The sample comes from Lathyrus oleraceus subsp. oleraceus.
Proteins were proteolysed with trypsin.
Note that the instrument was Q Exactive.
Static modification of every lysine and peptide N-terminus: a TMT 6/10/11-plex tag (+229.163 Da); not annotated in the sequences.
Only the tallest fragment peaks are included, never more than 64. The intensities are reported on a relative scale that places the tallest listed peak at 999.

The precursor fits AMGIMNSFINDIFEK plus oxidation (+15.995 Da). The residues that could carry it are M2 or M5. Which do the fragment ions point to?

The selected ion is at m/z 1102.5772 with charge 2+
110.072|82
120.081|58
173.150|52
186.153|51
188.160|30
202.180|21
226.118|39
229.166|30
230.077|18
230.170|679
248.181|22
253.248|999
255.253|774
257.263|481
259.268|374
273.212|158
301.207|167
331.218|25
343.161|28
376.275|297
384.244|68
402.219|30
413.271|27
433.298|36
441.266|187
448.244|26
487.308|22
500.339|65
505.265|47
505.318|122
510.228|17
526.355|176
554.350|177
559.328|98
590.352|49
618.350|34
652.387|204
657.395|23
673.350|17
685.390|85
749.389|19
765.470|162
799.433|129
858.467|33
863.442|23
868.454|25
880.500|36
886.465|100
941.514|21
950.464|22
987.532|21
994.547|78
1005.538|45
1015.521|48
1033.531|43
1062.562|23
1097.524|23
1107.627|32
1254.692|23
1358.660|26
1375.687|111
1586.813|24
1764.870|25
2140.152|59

Site: M2. Peptide: AM[Oxidation]GIMNSFINDIFEK. Putting the modification on M2 matches b2 at 448.244, b3 at 505.265 and b4 at 618.350; putting it on M5 does not.

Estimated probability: 99%
Peak identities: 376.28: y1 | 505.32: y2 | 652.39: y3 | 765.47: y4 | 880.50: y5 | 994.55: y6 | 1107.63: y7 | 1254.69: y8 | 1586.81: y11 | 301.21: b1 | 448.24: b2 | 505.27: b3 | 618.35: b4 | 749.39: b5 | 863.44: b6 | 950.46: b7 | 1097.52: b8 | 487.31: y2-H2O | 384.24: b2-CH4SO | 441.27: b3-CH4SO | 554.35: b4-CH4SO | 685.39: b5-CH4SO | 799.43: b6-CH4SO | 886.47: b7-CH4SO | 1033.53: b8-CH4SO | 1375.69: b11-CH4SO | 273.21: a1 | 590.35: a4 | 343.16: internal IND | 120.08: Imm-F | 230.17: tag ion